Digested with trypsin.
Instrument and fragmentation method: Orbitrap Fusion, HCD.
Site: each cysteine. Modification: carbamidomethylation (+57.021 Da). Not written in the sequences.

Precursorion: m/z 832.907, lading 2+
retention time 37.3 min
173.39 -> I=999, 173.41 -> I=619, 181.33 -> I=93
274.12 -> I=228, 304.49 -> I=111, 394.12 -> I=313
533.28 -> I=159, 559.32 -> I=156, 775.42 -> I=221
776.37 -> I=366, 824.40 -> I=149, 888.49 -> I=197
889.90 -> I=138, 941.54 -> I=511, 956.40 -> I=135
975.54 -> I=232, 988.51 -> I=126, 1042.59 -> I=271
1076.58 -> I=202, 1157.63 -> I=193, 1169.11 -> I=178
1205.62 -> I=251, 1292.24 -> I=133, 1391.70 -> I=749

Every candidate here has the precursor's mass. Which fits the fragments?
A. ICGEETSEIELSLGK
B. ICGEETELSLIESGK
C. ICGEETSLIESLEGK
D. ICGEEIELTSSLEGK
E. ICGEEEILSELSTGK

Answer: C
Looking at matched b and y ions, we get 7 for A, 7 for B, 9 for C, 6 for D and 5 for E.

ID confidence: 0.99
What each peak is: 274.12 is b2, 533.28 is y5, 775.42 is y7, 776.37 is y14++, 824.40 is precursor-NH3++, 888.49 is y8, 975.54 is y9, 1076.58 is y10, 1205.62 is y11, 1391.70 is y13